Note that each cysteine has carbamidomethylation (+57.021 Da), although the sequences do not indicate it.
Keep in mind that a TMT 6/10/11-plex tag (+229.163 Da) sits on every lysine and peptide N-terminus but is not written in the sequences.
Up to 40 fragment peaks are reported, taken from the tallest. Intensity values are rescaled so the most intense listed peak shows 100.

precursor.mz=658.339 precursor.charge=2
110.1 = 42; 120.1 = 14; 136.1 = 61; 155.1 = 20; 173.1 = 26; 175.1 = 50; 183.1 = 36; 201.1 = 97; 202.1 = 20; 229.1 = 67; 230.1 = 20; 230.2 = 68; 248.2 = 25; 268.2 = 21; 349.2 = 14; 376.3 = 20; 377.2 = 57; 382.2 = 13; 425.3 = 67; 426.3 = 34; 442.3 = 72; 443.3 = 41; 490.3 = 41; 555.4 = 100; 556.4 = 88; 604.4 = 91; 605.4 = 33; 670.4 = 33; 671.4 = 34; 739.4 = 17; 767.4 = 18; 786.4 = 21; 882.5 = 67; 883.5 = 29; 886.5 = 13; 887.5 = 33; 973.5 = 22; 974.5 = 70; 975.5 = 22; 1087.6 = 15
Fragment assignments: 175.1 (y1 +R), 555.4 (y4 +RGS(ph)), 973.5 (y7 +FDR), 490.3 (b2 +IF), 974.5 (b6), 229.1 (y4-H3PO4(2+)), 120.1 (imm(F)), 975.5 (b6 isotope)
Matches:
* IFDRRGS(ph)R 70%
* PDIDPGSTER 10%

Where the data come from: Organism(s): Mus musculus. Experimental condition: strain: C57BL/6J; material: pancreatic islets. Fragment tolerance: 0.5 m/z.